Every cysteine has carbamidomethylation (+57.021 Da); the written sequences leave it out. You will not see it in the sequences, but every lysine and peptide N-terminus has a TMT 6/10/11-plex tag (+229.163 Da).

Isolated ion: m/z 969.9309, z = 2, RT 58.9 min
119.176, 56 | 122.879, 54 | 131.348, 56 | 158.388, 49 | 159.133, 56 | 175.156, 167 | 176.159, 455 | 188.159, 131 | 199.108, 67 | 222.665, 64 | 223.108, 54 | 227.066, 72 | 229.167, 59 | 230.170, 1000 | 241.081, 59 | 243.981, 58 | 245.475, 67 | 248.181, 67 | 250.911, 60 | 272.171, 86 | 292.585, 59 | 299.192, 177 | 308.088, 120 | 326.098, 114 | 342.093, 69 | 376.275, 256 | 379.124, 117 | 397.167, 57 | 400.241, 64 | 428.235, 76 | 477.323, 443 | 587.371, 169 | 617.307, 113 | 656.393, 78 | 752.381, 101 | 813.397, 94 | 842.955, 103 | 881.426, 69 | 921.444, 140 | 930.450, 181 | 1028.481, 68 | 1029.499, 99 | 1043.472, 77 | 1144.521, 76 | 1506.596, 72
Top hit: S(ph)EGNVDFECDTK
Estimated probability: 0.99
Alternative assignments: none close
Mods: phosphorylation on S1; Elemental formula: C72[13C]8H126N17[15N]2O32PS; Mass error: -0.6 ppm; Share of listed intensity explained: 38%; Bonds covered: 6 of 11; Protein: Deoxynucleotidyltransferase terminal-interacting protein 2 (DNTTIP2, Q5QJE6); Protein positions: 414-425; Taxon: Homo sapiens; Cleavage: one end was not made by the enzyme; Residues the ladder does not order: E2-D6, C9-D10
Peak identities:
230.170  cleaved tag
376.275  y1
397.167  b1
428.235  b2-H3PO4
477.323  y2
752.381  y4
813.397  b6-H3PO4
881.426  y5
1028.481  y6

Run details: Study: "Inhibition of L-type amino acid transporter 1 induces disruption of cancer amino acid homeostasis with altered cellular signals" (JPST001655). The sample was sourced from Homo sapiens. Sample details: material: biliary tract cancer cells; strain: KKU-100; time: 30 min; extract: Fe(III)-IMAC phosphopeptide enrichment. Digestion was done with trypsin. The experiment used Q Exactive as its mass spectrometer.